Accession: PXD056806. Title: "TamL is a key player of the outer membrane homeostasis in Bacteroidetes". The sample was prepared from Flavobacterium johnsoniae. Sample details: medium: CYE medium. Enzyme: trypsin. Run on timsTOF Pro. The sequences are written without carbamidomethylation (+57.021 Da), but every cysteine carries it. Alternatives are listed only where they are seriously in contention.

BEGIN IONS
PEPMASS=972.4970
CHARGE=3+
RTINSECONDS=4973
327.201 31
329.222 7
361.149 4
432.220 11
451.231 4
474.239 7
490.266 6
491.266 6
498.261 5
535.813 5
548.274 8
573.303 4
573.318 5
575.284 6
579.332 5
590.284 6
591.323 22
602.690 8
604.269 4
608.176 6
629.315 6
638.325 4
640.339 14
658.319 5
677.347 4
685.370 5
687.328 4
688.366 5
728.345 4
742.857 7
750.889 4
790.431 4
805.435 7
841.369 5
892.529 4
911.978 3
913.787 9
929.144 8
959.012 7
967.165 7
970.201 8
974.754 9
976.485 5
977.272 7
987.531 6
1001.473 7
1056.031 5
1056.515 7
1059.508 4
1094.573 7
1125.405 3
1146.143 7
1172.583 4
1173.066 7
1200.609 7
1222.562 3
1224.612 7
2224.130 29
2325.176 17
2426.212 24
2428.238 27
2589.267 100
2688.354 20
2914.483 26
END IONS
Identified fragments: 2589.267 [y(23)+] | 327.201 [b(3)+] | 2224.130 [y(20)+] | 2426.212 [y(22)+] | 591.323 [b(5)+] | 2688.354 [y(24)+] | 2325.176 [y(21)+] | 805.435 [b(7)+] | 490.266 [b(4)+] | 1056.031 [y(19)++] | 573.303 [b(5)-H2O+]
Assignment: NLVYTTIDSLNAIFNEGEYADKVVAR (prob. 60%)